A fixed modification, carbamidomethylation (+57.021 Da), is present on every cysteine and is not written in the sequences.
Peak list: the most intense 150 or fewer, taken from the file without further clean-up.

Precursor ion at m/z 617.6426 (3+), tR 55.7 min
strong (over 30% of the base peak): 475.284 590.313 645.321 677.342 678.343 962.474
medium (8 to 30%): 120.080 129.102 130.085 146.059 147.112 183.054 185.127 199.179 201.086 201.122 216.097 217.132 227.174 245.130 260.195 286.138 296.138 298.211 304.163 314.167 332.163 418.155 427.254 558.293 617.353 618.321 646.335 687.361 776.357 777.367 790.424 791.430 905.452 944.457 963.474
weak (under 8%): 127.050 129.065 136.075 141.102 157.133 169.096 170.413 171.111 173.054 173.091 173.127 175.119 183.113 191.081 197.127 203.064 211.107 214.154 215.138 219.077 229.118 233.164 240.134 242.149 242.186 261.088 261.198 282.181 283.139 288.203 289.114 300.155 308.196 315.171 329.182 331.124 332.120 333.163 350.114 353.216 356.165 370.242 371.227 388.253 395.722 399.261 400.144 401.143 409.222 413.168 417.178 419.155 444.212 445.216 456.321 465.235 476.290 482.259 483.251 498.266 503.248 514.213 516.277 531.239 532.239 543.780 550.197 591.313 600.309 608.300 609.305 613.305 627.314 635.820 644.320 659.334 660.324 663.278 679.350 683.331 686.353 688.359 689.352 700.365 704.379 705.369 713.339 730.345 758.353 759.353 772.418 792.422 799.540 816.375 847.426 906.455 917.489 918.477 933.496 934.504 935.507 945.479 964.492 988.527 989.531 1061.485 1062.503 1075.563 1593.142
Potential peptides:
#1 W[Dioxidation]LLAEMLGDLSDSQLK, 85%
Mass error: -3.9 ppm
Matched intensity: 65%
Bond coverage: 13 of 15
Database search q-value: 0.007
From protein: Eukaryotic translation initiation factor 3 subunit K (EIF3K, Q9UBQ5)
Protein positions: 156-171
Protein's organism: Homo sapiens
Neutral mass: 1849.906 Da
Peak annotations: y1-H2O 129.102, y1-NH3 130.085, y1 147.112, internal LA-CO 157.133, internal LG 171.111, internal GD 173.054, internal AE-CO 173.091, internal LS-CO 173.127, internal LS-H2O 183.113, internal LA 185.127, a1 191.081, internal LL-CO 199.179, internal AE 201.086, internal LS 201.122, internal SD 203.064, internal QL-CO 214.154, internal SQ 216.097, internal LL 227.174, internal DL 229.118, internal QL 242.149, y2-H2O 242.186, internal ML 245.130, y2 260.195, internal EM 261.088, y2 isotope 261.198, internal LGD 286.138, internal LLA 298.211, a2 304.163, internal LAE 314.167, internal LAE isotope 315.171, internal SQL 329.182, internal DSQ 331.124, b2 332.163, b2 isotope 333.163, y3-H2O 370.242, y3-NH3 371.227, y3 388.253, internal MLGD 417.178, internal SDSQ 418.155, internal SDSQ isotope 419.155, internal LLAE 427.254, y4 475.284, y4 isotope 476.290, b4-H2O 498.266, b4 516.277, y5 590.313, y5 isotope 591.313, b5-H2O 627.314, b5 645.321, y6-H2O 659.334, y6 677.342, y6 isotope 678.343, y6 2nd isotope 679.350, b6-H2O 758.353, b6-H2O isotope 759.353, y7-H2O 772.418, b6 776.357, b6 isotope 777.367, y7 790.424, y7 isotope 791.430, y8 905.452, y8 isotope 906.455, y9-H2O 944.457, y9 962.474, y9 isotope 963.474, b9 1061.485, y10 1075.563

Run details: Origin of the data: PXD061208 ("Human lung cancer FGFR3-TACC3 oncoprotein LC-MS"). Sampled organism(s): Homo sapiens. RIPA lysis, anti-FLAG M2 bead immunoprecipitation, FASP trypsin digestion; nanoLC (C18, 60 min gradient) on Orbitrap Exploris 480 with FAIMS (-40/-60 V), DDA HCD, label-free. The sample: strain: A549; material: cell lysate immunoprecipitate; extract: anti-FLAG immunoprecipitation. Digestion of the proteins employed trypsin. Instrument: Orbitrap Exploris 480, HCD.